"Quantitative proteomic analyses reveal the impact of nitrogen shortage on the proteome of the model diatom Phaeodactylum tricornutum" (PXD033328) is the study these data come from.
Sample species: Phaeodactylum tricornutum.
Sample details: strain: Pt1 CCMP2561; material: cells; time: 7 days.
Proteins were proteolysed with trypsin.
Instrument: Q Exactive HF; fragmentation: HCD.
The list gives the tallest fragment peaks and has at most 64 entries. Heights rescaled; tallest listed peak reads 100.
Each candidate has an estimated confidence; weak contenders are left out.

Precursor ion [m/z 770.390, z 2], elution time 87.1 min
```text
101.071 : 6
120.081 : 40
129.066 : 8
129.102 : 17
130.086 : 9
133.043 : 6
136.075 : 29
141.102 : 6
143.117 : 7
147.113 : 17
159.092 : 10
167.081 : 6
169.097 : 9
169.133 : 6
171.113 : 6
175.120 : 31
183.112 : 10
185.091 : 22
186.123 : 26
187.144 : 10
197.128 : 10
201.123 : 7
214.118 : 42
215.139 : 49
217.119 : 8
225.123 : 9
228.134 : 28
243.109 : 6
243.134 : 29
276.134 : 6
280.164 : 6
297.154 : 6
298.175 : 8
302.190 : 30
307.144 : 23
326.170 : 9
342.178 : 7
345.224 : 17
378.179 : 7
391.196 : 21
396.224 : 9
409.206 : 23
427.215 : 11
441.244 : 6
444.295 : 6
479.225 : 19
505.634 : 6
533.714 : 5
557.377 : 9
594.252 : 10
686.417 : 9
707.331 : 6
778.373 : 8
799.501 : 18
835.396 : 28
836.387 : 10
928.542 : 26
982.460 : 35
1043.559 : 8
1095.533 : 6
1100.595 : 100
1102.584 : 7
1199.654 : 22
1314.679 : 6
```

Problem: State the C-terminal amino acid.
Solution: Lysine [K].

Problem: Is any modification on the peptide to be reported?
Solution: Yes. Reportable: carbamidomethylation on C13.

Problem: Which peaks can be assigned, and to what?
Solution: y1 at 147.11, y2 at 307.14, y3 at 378.18, y4 at 479.23, y5 at 594.25, y6 at 707.33, y7 at 778.37, y8 at 835.40, y9 at 982.46, y10 at 1095.53, b2 at 243.13, y1-18 at 129.10, y1-17 at 130.09, b2-18 at 225.12, b3-18 at 326.17, b4-18 at 427.22, a2 at 215.14, int. FGA at 276.13, imm. F at 120.08, imm. C(cam) at 133.04

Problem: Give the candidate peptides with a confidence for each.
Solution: ELTTLFGAIDTAC(+57.02)K, very strong

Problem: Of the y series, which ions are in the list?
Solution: y1, y2, y3, y4, y5, y6, y7, y8, y9 and y10.